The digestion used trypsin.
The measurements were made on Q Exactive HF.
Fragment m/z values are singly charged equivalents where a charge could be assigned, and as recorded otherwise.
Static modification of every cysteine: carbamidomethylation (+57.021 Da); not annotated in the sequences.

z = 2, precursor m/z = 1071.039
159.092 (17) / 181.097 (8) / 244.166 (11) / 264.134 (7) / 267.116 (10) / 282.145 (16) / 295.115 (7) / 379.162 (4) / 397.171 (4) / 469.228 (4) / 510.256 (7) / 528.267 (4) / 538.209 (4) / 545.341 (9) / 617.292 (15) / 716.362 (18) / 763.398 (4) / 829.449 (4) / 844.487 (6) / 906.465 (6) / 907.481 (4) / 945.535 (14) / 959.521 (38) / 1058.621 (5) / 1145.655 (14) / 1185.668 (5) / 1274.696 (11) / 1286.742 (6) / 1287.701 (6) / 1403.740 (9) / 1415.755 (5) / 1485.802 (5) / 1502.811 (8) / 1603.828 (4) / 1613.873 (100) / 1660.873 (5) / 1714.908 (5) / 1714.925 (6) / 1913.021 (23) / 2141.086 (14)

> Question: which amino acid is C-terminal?
K (lysine).

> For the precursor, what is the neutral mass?
Using (m/z − 1.00728) × 2, the mass is 2140.063 Da.

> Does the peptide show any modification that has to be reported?
No reportable modification.

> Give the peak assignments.
y8 959.521; internal-PVYQEV 716.362; imm(W) 159.092; internal-PVYQE 617.292; y2 244.166; a2 267.116; y13 1502.811; b2 295.115; y11 1286.742; y12 1415.755; y10 1185.668; y15 1660.873; y13-NH3 1485.802; y14 1603.828; y6 763.398; b4 538.209

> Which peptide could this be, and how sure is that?
* MYWGTSETLLPVYQEVPK [confident, 99%]

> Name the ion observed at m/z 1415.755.
For m/z 1415.755, the assignment is y12: the last 12 residues (ETLLPVYQEVPK), charge 1+.